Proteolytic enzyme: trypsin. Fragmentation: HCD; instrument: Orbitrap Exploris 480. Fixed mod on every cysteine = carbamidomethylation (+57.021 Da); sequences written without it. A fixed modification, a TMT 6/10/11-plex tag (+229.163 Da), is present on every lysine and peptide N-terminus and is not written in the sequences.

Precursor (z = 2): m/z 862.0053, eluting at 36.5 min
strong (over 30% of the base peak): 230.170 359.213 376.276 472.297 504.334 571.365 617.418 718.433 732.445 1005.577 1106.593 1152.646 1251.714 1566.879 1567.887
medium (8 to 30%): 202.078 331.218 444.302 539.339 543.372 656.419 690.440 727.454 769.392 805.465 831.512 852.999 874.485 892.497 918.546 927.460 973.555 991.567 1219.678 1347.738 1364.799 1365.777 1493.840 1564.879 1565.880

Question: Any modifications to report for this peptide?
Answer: No reportable modification.

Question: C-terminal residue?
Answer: K, that is, lysine.

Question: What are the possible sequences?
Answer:
1. EIVFSSVDIQK, firm

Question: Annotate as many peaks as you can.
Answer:
m/z 359.213: b_1
m/z 230.170: cleaved tag
m/z 472.297: b_2
m/z 571.365: b_3
m/z 617.418: y_3
m/z 1106.593: b_8
m/z 376.276: y_1
m/z 1152.646: y_8
m/z 1005.577: y_7
m/z 718.433: b_4
m/z 504.334: y_2
m/z 1251.714: y_9
m/z 732.445: y_4
m/z 444.302: a_2
m/z 805.465: b_5
m/z 918.546: y_6
m/z 331.218: a_1
m/z 1364.799: y_10
m/z 1219.678: b_9
m/z 892.497: b_6
m/z 852.999: parent-H2O++
m/z 831.512: y_5
m/z 1347.738: b_10
m/z 874.485: b_6-H2O
m/z 973.555: b_7-H2O
m/z 991.567: b_7
m/z 543.372: a_3
m/z 690.440: a_4